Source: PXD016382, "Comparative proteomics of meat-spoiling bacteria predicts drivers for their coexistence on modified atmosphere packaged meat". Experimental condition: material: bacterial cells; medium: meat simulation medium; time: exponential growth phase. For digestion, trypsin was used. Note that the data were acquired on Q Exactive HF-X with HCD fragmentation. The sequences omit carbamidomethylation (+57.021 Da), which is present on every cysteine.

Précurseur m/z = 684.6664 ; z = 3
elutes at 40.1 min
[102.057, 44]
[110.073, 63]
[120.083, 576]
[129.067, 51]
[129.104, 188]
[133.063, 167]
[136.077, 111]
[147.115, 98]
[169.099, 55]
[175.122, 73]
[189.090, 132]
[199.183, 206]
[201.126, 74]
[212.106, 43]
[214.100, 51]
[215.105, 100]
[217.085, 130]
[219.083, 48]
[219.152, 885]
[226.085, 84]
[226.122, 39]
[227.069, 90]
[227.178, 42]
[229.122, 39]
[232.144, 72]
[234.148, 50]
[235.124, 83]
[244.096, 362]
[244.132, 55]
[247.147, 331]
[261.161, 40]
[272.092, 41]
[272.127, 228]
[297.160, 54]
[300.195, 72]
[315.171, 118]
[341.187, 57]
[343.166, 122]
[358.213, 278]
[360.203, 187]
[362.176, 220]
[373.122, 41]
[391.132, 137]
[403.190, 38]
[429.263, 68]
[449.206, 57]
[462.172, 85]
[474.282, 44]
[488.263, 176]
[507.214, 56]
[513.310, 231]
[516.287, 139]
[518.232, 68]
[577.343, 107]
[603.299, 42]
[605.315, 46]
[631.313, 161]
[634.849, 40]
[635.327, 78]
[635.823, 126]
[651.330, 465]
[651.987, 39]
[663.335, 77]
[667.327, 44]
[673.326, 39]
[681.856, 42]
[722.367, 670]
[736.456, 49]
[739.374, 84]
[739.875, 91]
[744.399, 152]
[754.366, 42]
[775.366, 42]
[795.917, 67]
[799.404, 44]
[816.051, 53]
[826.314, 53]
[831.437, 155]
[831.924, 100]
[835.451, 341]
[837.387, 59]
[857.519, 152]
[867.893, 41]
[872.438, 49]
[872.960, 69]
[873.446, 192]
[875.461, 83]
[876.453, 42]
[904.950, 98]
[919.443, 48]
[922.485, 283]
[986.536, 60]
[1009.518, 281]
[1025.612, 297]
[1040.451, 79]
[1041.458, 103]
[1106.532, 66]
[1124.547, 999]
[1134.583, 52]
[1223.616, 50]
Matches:
* DQM[Oxidation]AIDKTM[Oxidation]IELDGTPNK (99%)
Calculated mass: 2050.9551 Da
Mass error: +10.8 ppm
Cleavages seen: 13 of 17
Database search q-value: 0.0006
Neutral mass: 2050.977 Da
Residues the ladder does not order: D1-Q2, K7-M9, G14-T15
Matched peaks: Imm-E (102.057); y1-H2O (129.104); y1 (147.115); b2-H2O (226.085); b2-NH3 (227.069); b2 (244.096); y2-NH3 (244.132); y2 (261.161); y3-NH3 (341.187); y3 (358.213); b3-H2O (373.122); b3 (391.132); b4 (462.172); y5 (516.287); y6 (631.313); prec-CH4SO+++ (663.335); y12++ (681.856); y13++ (739.374); y13++ 13C (739.875); y7 (744.399); y14++ (795.917); y15++ (831.437); y16-CH4SO++ (872.960); y8 (873.446); y16++ (904.950); y9 (986.536)